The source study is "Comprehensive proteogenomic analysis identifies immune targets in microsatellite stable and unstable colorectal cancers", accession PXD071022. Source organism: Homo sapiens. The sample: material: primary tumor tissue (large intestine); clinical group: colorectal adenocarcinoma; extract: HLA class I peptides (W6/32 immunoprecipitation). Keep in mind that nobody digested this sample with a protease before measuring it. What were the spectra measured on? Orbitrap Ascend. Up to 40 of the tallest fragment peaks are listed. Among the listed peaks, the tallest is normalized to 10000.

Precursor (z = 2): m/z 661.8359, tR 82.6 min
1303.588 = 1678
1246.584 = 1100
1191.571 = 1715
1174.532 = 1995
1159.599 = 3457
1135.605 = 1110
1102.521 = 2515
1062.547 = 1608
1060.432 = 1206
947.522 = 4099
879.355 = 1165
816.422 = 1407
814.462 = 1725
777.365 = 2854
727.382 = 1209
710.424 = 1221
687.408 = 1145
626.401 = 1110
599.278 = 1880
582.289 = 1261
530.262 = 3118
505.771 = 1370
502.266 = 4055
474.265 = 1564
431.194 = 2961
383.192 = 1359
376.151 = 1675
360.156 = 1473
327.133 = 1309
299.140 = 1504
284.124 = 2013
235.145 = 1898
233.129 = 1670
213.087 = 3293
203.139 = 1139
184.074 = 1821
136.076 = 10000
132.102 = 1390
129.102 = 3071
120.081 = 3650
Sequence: YPDPYGGEKLAL 99%
PTMs: none; Molecular formula: C62H91N13O19; Calculated mass: 1321.6554 Da; Precursor error: +1.4 ppm; Matched intensity: 42%; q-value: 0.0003; Measured neutral mass: 1321.657 Da; Residues the ladder does not order: P4-Y5, G6-E8, K9-L10
Assigned peaks: 132.10 y1+; 136.08 immonium Y; 203.14 y2+; 213.09 PD internal; 233.13 a2+; 376.15 b3+; 474.27 y9++; 687.41 y7+; 879.36 b8+; 947.52 y9+; 1062.55 y10+; 1102.52 b10-H2O+; 1159.60 y11+; 1191.57 b11+